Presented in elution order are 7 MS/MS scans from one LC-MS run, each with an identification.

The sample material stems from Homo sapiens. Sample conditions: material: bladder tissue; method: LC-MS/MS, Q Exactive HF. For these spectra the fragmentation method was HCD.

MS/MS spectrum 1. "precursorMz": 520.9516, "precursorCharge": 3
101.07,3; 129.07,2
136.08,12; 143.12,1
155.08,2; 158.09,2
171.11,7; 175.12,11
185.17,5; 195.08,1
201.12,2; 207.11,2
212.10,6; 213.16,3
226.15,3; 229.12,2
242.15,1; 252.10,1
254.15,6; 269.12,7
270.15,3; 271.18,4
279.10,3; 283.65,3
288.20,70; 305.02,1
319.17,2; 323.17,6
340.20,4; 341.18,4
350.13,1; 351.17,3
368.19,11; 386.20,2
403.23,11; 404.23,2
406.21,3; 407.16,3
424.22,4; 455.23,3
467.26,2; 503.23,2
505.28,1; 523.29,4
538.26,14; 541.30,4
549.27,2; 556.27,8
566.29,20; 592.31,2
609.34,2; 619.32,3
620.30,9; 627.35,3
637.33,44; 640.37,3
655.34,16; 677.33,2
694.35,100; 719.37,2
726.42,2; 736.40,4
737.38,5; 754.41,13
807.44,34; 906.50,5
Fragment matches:
ion	m/z
y1 +R	175.12
y2 +L	288.20
y3 +D	403.23
y4 +Y	566.29
y4^2+	283.65
y5 +A	637.33
y5^2+	319.17
y6 +G	694.35
y7 +L	807.44
y7^2+	404.23
y8 +V	906.50
b2 +NP	212.10
b3 +G	269.12
b4 +V	368.19
b5 +S	455.23
b6 +T	556.27
b7 +V	655.34
b8 +V	754.41
y1-NH3	158.09
y2-NH3	271.18
y3-NH3	386.20
y4-NH3	549.27
y5-H2O	619.32
y5-NH3	620.30
y6-NH3	677.33
b2-NH3	195.08
b3-NH3	252.10
b4-NH3	351.17
b6-H2O	538.26
b8-H2O	736.40
b8-NH3	737.38
a4	340.20
a7	627.35
a8	726.42
internal-GA-CO	101.07
internal-GA	129.07
internal-LG-CO	143.12
internal-PG	155.08
internal-LG	171.11
internal-VL-CO	185.17
internal-TV	201.12
internal-VL	213.16
internal-DL	229.12
internal-LGA	242.15
internal-PGV	254.15
internal-YD	279.10
internal-PGVS	341.18
internal-AYD	350.13
internal-GAYD	407.16
internal-PGVSTV	541.30
Imm-Y	136.08
Candidate: NPGVSTVVLGAYDLR (prob. 0.99)
Taxon: Homo sapiens | Observed mass: 1559.833 Da

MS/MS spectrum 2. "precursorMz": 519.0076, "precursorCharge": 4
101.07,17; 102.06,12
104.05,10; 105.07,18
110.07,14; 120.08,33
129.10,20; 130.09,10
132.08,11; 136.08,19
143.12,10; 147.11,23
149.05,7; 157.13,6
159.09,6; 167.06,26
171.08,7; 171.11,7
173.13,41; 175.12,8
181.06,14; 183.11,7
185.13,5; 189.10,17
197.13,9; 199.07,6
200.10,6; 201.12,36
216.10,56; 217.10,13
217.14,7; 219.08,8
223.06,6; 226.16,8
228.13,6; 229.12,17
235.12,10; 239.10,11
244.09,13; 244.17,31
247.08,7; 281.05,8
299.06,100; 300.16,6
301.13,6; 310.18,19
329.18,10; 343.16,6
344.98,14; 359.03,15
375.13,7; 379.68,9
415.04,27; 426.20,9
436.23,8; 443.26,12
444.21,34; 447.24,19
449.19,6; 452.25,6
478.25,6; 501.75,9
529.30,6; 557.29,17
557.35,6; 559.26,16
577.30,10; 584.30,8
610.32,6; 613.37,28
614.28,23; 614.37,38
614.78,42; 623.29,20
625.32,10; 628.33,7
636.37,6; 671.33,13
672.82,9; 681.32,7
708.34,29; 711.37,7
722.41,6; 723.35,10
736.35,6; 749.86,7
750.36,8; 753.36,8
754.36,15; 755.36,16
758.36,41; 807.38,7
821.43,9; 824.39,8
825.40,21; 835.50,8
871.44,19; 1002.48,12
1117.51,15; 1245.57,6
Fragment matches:
ion	m/z
y1 +K	147.11
y2 +Y	310.18
y3 +H	447.24
y4 +H	584.30
y5 +S	671.33
y6 +S	758.36
y6^2+	379.68
y7 +L	871.44
y7^2+	436.23
y8 +M	1002.48
y8^2+	501.75
y9 +D	1117.51
y9^2+	559.26
y10 +Q	1245.57
y10^2+	623.29
y11^2+ +V	672.82
y12^2+ +T	723.35
b2 +SQ	216.10
b3 +I	329.18
b4 +D	444.21
b5 +I	557.29
b6 +A	628.33
y1-H2O	129.10
y1-NH3	130.09
y10-H2O^2+	614.28
y10-NH3^2+	614.78
y13-H2O^2+	749.86
y13-NH3^2+	750.36
b2-NH3	199.07
b4-H2O	426.20
b6-H2O	610.32
b7-H2O	711.37
a5	529.30
internal-DIA	300.16
internal-VQD	343.16
internal-QDM	375.13
internal-SSHH	449.19
Imm-Q	101.07
Imm-M	104.05
Imm-H	110.07
Imm-Y	136.08
Candidate: SQIDIATVQDMLSSHHYK (prob. 0.99)
Taxon: Homo sapiens | Observed mass: 2072.001 Da

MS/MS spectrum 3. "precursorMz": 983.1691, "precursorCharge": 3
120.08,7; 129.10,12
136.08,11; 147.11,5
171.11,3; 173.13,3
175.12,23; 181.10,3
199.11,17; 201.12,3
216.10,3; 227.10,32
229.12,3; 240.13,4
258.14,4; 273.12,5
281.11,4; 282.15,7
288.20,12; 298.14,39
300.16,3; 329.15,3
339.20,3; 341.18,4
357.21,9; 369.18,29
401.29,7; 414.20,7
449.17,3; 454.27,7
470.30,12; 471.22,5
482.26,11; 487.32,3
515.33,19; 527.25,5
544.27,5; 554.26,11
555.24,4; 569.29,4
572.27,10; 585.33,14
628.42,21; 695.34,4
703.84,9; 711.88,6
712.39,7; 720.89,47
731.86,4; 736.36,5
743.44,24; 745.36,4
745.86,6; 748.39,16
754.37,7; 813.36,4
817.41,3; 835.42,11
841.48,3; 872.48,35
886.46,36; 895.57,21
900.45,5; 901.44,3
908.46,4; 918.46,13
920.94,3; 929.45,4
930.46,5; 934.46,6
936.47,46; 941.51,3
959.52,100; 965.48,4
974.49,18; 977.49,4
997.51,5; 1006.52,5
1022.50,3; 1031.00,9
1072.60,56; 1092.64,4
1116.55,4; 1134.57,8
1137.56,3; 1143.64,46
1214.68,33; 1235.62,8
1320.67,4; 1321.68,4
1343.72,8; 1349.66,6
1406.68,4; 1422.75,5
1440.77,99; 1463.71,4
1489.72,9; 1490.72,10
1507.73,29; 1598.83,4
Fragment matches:
ion	m/z
y1 +R	175.12
y2 +I	288.20
y3 +L	401.29
y4 +N	515.33
y5 +I	628.42
y6 +D	743.44
y7 +E	872.48
y8 +S	959.52
y9 +L	1072.60
y10 +A	1143.64
y11 +A	1214.68
y12 +E	1343.72
y13 +P	1440.77
y13^2+	720.89
y15 +GT	1598.83
y19^2+	1006.52
b2 +KE	258.14
b3 +V	357.21
b4 +L	470.30
b5 +D	585.33
b6 +Y	748.39
b7 +S	835.42
b8 +T	936.47
b10 +PT	1134.57
b11 +T	1235.62
b12 +N	1349.66
b13 +G	1406.68
b13^2+	703.84
b14 +T	1507.73
b14^2+	754.37
y8-H2O	941.51
y13-H2O^2+	711.88
y19-H2O^2+	997.51
b2-H2O	240.13
b3-H2O	339.20
b7-H2O	817.41
b8-H2O	918.46
b10-H2O	1116.55
b14-H2O	1489.72
b14-H2O^2+	745.36
b14-NH3^2+	745.86
b18-H2O^2+	929.45
parent-NH3^3+	977.49
internal-TP-CO	171.11
internal-LS-CO	173.13
internal-TP-H2O	181.10
internal-TP	199.11
internal-LS	201.12
internal-TN	216.10
internal-PE	227.10
internal-EV	229.12
internal-TNG	273.12
internal-TPT-H2O	282.15
internal-PEA	298.14
internal-TPT	300.16
internal-PEAA	369.18
internal-PTTN	414.20
internal-PTTNG	471.22
internal-PEAAL	482.26
internal-PEAALS	569.29
internal-PTTNGT	572.27
Imm-Y	136.08
y13-H2O^2+ 13C	712.39
b14-H2O 13C	1490.72
Candidate: KEVLDYSTPTTNGTPEAALSEDINLIR (prob. 0.99)
Taxon: Homo sapiens | Observed mass: 2946.485 Da

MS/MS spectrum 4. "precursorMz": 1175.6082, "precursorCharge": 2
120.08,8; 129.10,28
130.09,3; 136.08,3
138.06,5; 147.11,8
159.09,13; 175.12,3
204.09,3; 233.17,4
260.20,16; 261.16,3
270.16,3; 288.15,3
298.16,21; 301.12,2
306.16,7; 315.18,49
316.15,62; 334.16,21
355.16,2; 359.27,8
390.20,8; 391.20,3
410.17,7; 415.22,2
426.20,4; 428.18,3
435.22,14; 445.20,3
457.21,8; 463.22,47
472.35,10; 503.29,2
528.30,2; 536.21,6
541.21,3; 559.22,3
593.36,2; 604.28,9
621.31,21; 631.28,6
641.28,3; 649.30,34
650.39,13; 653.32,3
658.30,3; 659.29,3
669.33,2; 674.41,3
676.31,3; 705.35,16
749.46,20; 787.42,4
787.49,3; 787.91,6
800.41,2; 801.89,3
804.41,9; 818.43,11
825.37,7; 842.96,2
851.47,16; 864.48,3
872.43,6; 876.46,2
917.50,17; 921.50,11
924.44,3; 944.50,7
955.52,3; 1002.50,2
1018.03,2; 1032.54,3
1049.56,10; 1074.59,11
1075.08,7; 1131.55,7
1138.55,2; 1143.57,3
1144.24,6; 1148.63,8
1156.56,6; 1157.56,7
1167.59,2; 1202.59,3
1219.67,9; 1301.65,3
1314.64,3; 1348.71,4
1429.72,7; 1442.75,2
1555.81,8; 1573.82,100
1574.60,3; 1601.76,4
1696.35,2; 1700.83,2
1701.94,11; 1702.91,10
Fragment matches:
ion	m/z
y1 +K	147.11
y2 +L	260.20
y3 +V	359.27
y5 +SF	593.36
y6 +G	650.39
y7 +V	749.46
y8 +D	864.48
y9 +G	921.50
y10 +Q	1049.56
y11 +V	1148.63
y12 +A	1219.67
y13 +E	1348.71
y15 +PQ	1573.82
y15^2+	787.42
y16^2+ +K	851.47
y17^2+ +W	944.50
y18^2+ +F	1018.03
b3 +SDI	316.15
b4 +F	463.22
b5 +W	649.30
b8 +KPQ	1002.50
b9 +E	1131.55
b10 +A	1202.59
b11 +V	1301.65
b12 +Q	1429.72
b14 +GD	1601.76
b15 +V	1700.83
y1-H2O	129.10
y1-NH3	130.09
y10-NH3	1032.54
y15-H2O	1555.81
y16-NH3^2+	842.96
b5-H2O	631.28
a3	288.15
a4	435.22
a5	621.31
internal-IF-CO	233.17
internal-IF	261.16
internal-QGD	301.12
internal-FW-CO	306.16
internal-WK	315.18
internal-FW	334.16
internal-PQE	355.16
internal-VGSF	391.20
internal-PQEA	426.20
Imm-F	120.08
Imm-W	159.09
Candidate: SDIFWKPQEAVQGDVGSFVLK (prob. 0.99)
Taxon: Homo sapiens | Observed mass: 2349.202 Da

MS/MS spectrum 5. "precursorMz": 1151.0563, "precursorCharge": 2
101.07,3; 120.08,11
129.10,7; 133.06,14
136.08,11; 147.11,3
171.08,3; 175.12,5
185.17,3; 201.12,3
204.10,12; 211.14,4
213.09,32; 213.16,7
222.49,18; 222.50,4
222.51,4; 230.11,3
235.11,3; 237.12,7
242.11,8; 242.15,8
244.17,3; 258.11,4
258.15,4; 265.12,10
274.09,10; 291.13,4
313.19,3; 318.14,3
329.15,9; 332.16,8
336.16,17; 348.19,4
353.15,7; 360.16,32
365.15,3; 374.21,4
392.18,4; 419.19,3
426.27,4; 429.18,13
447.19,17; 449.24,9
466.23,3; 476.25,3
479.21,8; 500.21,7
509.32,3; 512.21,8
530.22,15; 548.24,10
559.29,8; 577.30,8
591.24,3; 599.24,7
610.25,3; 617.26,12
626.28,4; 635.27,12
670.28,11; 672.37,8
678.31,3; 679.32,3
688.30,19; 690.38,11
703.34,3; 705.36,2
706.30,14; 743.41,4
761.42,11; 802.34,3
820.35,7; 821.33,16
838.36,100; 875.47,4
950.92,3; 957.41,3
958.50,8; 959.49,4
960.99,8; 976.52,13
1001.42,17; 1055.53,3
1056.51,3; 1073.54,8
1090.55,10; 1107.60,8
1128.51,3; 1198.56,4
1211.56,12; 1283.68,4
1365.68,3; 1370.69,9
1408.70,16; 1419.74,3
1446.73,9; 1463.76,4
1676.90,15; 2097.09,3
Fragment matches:
ion	m/z
y1 +N	133.06
y2 +A	204.10
y3 +S	291.13
y4 +T	392.18
y5 +S	479.21
y6 +F	626.28
y8 +PD	838.36
y9 +Y	1001.42
y11 +PL	1211.56
b2 +TY	265.12
b3 +A	336.16
b4 +L	449.24
b5 +Q	577.30
b6 +L	690.38
b7 +A	761.42
b8 +N	875.47
b9 +T	976.52
b10 +N	1090.55
b13 +PLY	1463.76
y8-H2O	820.35
y8-NH3	821.33
b3-H2O	318.14
b5-H2O	559.29
b6-H2O	672.37
b7-H2O	743.41
b9-H2O	958.50
b9-NH3	959.49
b10-NH3	1073.54
b12-NH3	1283.68
b13-NH3	1446.73
a2	237.12
internal-PL	211.14
internal-PD	213.09
internal-YA	235.11
internal-LQ	242.15
internal-ALQ	313.19
internal-YAL	348.19
internal-PDF	360.16
internal-PLY	374.21
internal-ALQL	426.27
internal-PDFS	447.19
internal-YALQ	476.25
internal-PDFST	548.24
internal-PDFSTS	635.27
Imm-Q	101.07
Imm-F	120.08
Imm-Y	136.08
Candidate: TYALQLANTNPLYPDFSTSAN (prob. 0.99)
Taxon: Homo sapiens | Observed mass: 2300.098 Da

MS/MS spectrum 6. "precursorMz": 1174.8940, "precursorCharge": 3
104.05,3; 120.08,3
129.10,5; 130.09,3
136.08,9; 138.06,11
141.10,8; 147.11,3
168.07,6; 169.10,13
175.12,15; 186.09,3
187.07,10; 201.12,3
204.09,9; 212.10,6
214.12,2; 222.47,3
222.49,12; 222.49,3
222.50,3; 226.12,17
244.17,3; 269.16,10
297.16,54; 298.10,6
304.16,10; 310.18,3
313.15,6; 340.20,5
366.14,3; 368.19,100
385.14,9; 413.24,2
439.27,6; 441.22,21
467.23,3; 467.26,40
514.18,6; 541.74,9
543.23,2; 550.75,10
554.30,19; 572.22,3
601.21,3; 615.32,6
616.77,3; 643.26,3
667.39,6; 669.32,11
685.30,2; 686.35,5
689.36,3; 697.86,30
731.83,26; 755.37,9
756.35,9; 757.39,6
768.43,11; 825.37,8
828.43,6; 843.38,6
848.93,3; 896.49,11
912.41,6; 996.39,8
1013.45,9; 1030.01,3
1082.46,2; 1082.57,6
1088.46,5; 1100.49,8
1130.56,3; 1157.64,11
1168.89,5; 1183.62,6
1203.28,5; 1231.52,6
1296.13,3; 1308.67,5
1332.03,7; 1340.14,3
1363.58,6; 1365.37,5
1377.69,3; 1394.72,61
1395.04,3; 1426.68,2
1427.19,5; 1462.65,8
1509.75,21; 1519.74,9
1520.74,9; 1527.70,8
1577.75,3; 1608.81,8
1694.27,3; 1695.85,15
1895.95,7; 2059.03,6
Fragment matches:
ion	m/z
y1 +R	175.12
y2 +E	304.16
y3 +H	441.22
y4 +L	554.30
y5 +L	667.39
y6 +T	768.43
y7 +Q	896.49
y8 +W	1082.57
y9 +T	1183.62
y11 +PN	1394.72
y11^2+	697.86
y12 +D	1509.75
y12^2+	755.37
y13 +V	1608.81
y14 +S	1695.85
y16 +SL	1895.95
y17 +Y	2059.03
y17^2+	1030.01
y22^2+	1296.13
y25^2+ +SSS	1426.68
y27^2+ +SD	1527.70
y11-NH3	1377.69
y11-NH3^2+	689.36
parent-H2O^3+	1168.89
internal-GGA	186.09
internal-PNT	313.15
Imm-M	104.05
Imm-Y	136.08
y25^2+ 13C	1427.19
Candidate: (ac)-AGGAAVSDSSSTSMNVYSLSVDPNTWQTLLHER (prob. 0.90)
Taxon: Homo sapiens | Observed mass: 3521.660 Da

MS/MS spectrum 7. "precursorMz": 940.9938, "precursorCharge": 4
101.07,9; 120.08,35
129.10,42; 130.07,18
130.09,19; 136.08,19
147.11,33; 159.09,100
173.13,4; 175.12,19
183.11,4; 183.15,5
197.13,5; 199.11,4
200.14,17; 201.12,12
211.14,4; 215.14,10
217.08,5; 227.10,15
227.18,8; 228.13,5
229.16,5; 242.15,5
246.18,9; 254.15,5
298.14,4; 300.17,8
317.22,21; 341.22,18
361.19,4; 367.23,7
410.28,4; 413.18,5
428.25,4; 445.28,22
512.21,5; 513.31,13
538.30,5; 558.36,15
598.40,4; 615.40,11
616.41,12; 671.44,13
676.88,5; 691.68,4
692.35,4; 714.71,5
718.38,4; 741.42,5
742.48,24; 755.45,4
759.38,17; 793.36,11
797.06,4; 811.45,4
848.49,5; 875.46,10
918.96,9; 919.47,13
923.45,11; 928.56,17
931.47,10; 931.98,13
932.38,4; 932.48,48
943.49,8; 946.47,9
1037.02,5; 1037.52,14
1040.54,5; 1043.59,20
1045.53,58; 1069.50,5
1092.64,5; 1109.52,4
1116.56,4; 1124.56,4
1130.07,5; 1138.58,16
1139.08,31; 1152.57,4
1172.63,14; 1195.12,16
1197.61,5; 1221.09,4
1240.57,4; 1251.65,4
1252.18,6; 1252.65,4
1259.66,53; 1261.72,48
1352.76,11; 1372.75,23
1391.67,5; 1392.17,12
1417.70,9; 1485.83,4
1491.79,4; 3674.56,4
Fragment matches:
ion	m/z
y1 +K	147.11
y2 +V	246.18
y3 +A	317.22
y4 +Q	445.28
y5 +L	558.36
y6 +L	671.44
y7 +A	742.48
y8 +W	928.56
y9 +D	1043.59
y10 +E	1172.63
y11 +S	1259.66
y12 +I	1372.75
y13 +L	1485.83
b2 +AK	200.14
b4 +PL	410.28
b7 +PTF	755.45
b13	1352.76
b13^2+	676.88
b17^2+	875.46
b18^2+ +N	932.48
b20^2+ +PE	1045.53
b21^2+ +W	1138.58
b21^3+	759.38
b22^2+ +L	1195.12
b23^2+ +I	1251.65
y1-H2O	129.10
y1-NH3	130.09
y2-NH3	229.16
y4-NH3	428.25
b2-NH3	183.11
b4-NH3^2+	197.13
b20-NH3^2+	1037.02
b21-NH3^2+	1130.07
internal-IS-CO	173.13
internal-PL-CO	183.15
internal-PT	199.11
internal-IS	201.12
internal-PL	211.14
internal-SE	217.08
internal-EP	227.10
internal-LI	227.18
internal-LQ	242.15
internal-AEP	298.14
internal-WL	300.17
internal-PEW	413.18
internal-PGQDN	512.21
Imm-Q	101.07
Imm-F	120.08
Imm-W	159.09
b21^2+ 13C	1139.08
Candidate: AKPLPTFAKPTAEPGQDNPEWLISEDWALLQAVK (prob. 0.99)
Taxon: Homo sapiens | Observed mass: 3759.946 Da